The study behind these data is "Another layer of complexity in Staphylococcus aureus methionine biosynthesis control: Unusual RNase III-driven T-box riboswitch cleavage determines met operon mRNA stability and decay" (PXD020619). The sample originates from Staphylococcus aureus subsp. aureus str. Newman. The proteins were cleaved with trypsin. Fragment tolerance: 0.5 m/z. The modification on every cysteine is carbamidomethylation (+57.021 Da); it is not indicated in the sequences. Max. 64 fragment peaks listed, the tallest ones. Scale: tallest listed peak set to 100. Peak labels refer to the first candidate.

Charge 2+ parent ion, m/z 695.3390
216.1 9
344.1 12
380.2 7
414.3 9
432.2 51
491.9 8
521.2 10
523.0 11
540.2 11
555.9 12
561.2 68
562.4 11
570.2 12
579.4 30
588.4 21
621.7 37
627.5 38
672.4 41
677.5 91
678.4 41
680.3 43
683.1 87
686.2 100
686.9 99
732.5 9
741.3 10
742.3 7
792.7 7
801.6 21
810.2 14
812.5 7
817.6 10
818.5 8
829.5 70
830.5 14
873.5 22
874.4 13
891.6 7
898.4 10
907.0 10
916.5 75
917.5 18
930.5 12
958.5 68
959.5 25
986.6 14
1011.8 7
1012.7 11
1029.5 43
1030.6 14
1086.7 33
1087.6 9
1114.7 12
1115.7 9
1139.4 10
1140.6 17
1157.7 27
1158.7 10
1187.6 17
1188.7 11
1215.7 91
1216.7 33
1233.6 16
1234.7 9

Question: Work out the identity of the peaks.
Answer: 686.2: prec-18(2+), 1215.7: b10, 829.5: b7, 958.5: b8, 561.2: y4, 432.2: y3, 1216.7: b10 iso1, 1086.7: b9, 1157.7: y9-17, 959.5: b8 iso1, 830.5: b7 iso1, 344.1: b3, 562.4: y4 iso1, 1158.7: y9-17 iso1, 414.3: y3-18, 216.1: b2, 1087.6: b9 iso1, 812.5: b7-17

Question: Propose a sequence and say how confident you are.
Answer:
  SQQLSREEQER (secure)